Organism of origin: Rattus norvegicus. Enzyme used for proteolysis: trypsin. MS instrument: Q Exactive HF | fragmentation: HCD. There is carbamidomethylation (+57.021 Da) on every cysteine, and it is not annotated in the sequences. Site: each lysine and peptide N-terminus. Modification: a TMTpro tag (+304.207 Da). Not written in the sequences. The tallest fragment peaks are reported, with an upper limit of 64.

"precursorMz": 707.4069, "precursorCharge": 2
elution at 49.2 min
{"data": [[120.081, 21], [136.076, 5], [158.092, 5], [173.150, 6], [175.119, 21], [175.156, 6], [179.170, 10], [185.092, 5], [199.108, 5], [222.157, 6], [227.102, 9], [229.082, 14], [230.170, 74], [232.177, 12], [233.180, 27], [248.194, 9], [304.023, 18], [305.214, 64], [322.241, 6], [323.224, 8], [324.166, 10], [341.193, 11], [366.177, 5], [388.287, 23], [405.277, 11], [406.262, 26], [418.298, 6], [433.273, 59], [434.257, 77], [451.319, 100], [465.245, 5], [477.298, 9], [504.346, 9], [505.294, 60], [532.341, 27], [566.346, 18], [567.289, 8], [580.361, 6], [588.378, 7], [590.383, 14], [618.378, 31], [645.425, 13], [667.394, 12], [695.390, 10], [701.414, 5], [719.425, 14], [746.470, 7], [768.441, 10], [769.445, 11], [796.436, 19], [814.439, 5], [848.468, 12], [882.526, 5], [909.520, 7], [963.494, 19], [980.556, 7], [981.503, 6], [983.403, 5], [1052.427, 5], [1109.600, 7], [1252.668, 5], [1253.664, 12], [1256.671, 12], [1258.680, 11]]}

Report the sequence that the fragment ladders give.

The 2+ precursor at m/z 707.4069 corresponds to a neutral mass of 1412.799 Da.

y ladder, starting at 19.018 for water plus a proton, read from the C-terminus:
y1 451.319: +432.301 = K(+304.21)
y2 566.346: +115.027 = D
y3 695.390: +129.044 = E
y4 796.436: +101.046 = T
y5 909.520: +113.084 = L/I
y6 980.556: +71.036 = A
From the last y ion to the intact peptide (MH+): 433.25 = E with the terminal +304.21

b ions: N-terminus first, starting mass one proton (1.007):
b1 434.257: +433.250 = E with the terminal +304.21
b2 505.294: +71.037 = A
b3 618.378: +113.084 = L/I
b4 719.425: +101.047 = T
b5 848.468: +129.043 = E
b6 963.494: +115.026 = D
Step from the final b ion to the whole peptide (MH+ - H2O): 432.30 = K(+304.21)

Matched peptide: EALTEDK. Calculated mass: 1412.801 Da. The mass differences alone cannot distinguish L from I.

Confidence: 0.99
Ion assignments:
ion	m/z
y1	451.319
b1	434.257
intact tag	305.214
b2	505.294
b3	618.378
a1	406.262
b6	963.494
y4	796.436
y2	566.346
b4	719.425
a3	590.383
b5	848.468
y3	695.390
a2	477.298
y6	980.556
y5	909.520
b4-H2O	701.414
Probably mixed in: QVLTSEK, 2+, precursor 706.93. Ions: b2 532.341, y2 580.361, b3 645.425, y3 667.394, b4 746.470, y4 768.441